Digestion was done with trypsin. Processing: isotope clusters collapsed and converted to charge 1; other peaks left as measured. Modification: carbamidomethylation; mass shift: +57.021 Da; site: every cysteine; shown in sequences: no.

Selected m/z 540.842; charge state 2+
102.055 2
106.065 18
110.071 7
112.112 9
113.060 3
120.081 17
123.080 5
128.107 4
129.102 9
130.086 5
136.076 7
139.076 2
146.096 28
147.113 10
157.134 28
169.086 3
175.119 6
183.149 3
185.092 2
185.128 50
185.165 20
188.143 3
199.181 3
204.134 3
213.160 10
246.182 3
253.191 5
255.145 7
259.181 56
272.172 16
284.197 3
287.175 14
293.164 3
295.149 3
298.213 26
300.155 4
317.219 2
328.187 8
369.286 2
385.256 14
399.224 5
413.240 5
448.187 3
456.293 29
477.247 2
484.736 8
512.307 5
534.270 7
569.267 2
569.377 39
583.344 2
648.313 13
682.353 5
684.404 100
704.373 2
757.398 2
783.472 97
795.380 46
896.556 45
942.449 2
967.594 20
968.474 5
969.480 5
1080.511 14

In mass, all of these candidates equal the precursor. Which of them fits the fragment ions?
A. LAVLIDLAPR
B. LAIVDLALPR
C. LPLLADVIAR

Result: B, LAIVDLALPR. Totals of matched b and y ions: 8 for A, 12 for B and 3 for C.

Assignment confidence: confident, 99%
Peaks accounted for: 157.13 a2, 175.12 y1, 185.13 b2, 185.17 IV-CO internal, 213.16 IV internal, 255.15 y2-NH3, 272.17 y2, 284.20 AIV internal, 298.21 b3, 300.16 DLA internal, 328.19 IVD internal, 385.26 y3, 399.22 AIVD internal, 413.24 DLAL internal, 456.29 y4, 512.31 b5, 569.38 y5, 684.40 y6, 783.47 y7, 896.56 y8, 967.59 y9